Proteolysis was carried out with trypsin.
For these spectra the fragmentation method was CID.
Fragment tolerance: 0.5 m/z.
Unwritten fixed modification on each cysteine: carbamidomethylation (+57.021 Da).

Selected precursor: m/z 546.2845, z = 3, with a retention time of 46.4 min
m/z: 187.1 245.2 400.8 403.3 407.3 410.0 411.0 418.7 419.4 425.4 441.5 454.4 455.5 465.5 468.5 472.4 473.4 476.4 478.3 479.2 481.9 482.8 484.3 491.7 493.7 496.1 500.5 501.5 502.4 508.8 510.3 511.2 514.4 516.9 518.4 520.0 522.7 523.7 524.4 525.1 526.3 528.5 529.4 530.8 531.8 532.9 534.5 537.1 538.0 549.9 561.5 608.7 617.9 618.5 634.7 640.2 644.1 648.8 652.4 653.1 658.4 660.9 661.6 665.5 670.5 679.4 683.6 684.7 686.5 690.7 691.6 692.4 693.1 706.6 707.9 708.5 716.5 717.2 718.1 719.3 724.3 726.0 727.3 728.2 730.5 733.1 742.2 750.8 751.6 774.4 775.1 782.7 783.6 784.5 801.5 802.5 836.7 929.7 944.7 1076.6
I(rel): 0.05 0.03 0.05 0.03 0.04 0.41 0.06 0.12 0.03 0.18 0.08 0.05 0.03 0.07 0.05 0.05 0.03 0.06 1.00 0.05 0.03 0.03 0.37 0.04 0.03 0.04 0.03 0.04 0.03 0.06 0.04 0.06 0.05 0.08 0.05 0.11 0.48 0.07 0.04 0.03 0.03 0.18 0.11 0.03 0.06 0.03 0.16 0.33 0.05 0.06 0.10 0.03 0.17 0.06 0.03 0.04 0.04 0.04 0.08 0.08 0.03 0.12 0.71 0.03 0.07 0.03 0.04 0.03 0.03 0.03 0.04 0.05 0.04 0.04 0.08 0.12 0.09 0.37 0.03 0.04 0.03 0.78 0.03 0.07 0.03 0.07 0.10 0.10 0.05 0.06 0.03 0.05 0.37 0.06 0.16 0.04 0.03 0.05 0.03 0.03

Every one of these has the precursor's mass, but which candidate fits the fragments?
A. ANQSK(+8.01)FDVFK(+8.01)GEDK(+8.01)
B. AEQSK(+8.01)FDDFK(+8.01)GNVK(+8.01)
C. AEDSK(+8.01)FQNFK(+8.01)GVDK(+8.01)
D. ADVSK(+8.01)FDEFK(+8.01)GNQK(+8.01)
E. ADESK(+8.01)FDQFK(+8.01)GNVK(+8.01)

Candidate E, ADESK(+8.01)FDQFK(+8.01)GNVK(+8.01).

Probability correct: 0.99
Ion assignments: 726.0 [y12++], 661.6 [y11++], 522.7 [y13+++], 783.6 [y13++], 717.2 [y12-H2O++], 484.3 [y12+++], 425.4 [y4], 617.9 [y10++], 801.5 [b7], 708.5 [y6], 418.7 [y7++], 561.5 [y5], 742.2 [b13++], 441.5 [y11+++], 929.7 [b8], 802.5 [b7 iso1], 403.3 [b4], 1076.6 [b9], 836.7 [y7], 686.5 [b6]